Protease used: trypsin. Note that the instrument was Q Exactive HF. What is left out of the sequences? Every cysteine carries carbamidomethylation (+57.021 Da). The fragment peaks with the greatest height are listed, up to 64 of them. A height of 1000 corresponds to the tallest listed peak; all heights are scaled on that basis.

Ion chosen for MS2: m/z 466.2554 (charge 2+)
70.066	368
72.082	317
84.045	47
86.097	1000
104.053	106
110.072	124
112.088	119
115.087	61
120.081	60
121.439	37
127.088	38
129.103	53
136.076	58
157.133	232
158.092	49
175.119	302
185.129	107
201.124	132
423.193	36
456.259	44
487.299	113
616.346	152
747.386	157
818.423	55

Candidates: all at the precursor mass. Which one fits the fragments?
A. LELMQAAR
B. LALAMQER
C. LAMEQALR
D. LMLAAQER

C, which is LAMEQALR.

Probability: 99%
Peaks accounted for:
* 84.045 = imm E-H2O
* 86.097 = imm L/I
* 104.053 = imm M
* 112.088 = imm R-NH3
* 157.133 = a_2
* 158.092 = y_1-NH3
* 175.119 = y_1
* 185.129 = b_2
* 487.299 = y_4
* 616.346 = y_5
* 747.386 = y_6
* 818.423 = y_7